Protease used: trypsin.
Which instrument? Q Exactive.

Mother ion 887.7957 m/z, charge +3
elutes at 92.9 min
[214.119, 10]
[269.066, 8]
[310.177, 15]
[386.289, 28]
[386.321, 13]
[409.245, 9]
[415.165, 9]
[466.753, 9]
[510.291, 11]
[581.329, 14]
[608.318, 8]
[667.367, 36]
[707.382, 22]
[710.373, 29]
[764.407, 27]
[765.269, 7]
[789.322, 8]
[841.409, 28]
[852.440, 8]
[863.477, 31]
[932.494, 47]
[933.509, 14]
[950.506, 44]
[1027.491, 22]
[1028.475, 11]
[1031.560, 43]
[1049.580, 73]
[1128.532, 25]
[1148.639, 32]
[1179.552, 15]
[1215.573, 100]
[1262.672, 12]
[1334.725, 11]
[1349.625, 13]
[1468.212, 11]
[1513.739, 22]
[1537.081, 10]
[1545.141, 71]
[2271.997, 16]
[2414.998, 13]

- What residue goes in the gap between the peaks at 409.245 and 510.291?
  gap=101.046; residue=threonine (T); residue mass=101.048

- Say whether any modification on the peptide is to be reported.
  No reportable modification.

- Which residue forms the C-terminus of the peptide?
  K, that is, lysine.

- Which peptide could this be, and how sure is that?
  VSGGLHGVGVSVVNALSTWMEATVYK (0.99)

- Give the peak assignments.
  1215.573 → y10
1049.580 → b12
932.494 → b11-H2O
950.506 → b11
1031.560 → b12-H2O
667.367 → b15^2+
1148.639 → b13
863.477 → b10
710.373 → y6
841.409 → y7
764.407 → b9
1128.532 → y9
1513.739 → y13
1027.491 → y8
707.382 → b8
310.177 → y2
581.329 → y5
1262.672 → b14
510.291 → y4
214.119 → int. VN
466.753 → b11-H2O^2+
409.245 → y3
608.318 → b7